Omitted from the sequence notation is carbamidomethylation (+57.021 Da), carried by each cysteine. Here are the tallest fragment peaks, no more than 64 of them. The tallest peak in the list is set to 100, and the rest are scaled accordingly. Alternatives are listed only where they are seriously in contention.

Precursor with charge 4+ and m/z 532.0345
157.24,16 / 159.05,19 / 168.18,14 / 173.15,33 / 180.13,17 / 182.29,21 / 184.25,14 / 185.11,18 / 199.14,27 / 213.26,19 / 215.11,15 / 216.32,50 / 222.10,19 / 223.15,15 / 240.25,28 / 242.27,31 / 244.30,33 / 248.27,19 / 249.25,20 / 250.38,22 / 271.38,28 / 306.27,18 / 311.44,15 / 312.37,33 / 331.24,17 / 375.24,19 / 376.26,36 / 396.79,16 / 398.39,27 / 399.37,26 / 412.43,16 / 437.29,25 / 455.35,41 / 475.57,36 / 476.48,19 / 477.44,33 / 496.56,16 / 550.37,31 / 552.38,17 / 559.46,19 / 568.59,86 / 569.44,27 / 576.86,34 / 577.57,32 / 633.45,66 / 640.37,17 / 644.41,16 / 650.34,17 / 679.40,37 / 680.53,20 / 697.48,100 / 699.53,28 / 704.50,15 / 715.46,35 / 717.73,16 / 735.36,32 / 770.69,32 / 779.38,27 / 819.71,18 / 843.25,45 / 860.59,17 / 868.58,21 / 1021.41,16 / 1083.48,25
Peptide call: (-17.03)-QKQSLEYLEQVRQHLSR (0.99)
Mods: cyclisation to pyroglutamate on the N-terminus
Formula: C92H149N29O29
Share of listed intensity explained: 26%
Bonds covered: 7 of 16
Observed mass: 2124.109 Da
Fragment annotation: 697.48: b6; 633.45: y10(2+); 455.35: b4; 679.40: b6-18; 576.86: y9(2+); 550.37: b5-18; 240.25: b2; 437.29: b4-18; 680.53: b6-18 13C; 375.24: y3; 860.59: b7; 640.37: y5; 157.24: y1-18

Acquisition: The sample derives from Gallus gallus. For digestion, trypsin was used. The data come from LTQ Orbitrap Velos. Fragment tolerance: 0.5 m/z.